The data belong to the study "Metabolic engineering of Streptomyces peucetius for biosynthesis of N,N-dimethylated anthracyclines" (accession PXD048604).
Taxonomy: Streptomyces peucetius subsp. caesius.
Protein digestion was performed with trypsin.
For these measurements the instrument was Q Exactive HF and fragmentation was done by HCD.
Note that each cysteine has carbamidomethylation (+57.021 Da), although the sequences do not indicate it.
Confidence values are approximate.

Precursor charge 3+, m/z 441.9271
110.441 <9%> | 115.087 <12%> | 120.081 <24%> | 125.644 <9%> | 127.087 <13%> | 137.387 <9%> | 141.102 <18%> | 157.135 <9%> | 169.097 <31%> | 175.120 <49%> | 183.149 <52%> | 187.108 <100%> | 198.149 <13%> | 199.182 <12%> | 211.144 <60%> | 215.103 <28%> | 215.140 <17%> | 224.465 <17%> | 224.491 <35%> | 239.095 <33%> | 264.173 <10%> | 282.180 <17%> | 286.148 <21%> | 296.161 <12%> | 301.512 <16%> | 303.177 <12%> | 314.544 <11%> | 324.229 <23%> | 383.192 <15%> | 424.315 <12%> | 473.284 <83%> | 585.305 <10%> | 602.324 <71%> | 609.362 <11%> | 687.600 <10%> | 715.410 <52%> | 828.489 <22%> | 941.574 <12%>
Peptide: DVAPLLLEGLQR (99%)
Theoretical neutral mass: 1322.7558 Da
Error: +2.8 ppm
Cleavages seen: 8 of 11
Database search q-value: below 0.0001
Protein match: Glutamine--fructose-6-phosphate aminotransferase [isomerizing] (glmS, A0ABY6I5J6)
Residues: 12-23
Protein's organism: Streptomyces peucetius
Explained peaks:
  141.102 int. AP-CO
  169.097 int. AP
  175.120 y1+
  183.149 int. PL-CO
  187.108 a2+
  211.144 int. PL
  215.103 b2+
  282.180 int. APL
  286.148 y2-NH3+
  303.177 y2+
  324.229 int. PLL
  383.192 b4+
  473.284 y4+
  585.305 y5-NH3+
  602.324 y5+
  609.362 b6+
  715.410 y6+
  828.489 y7+
  941.574 y8+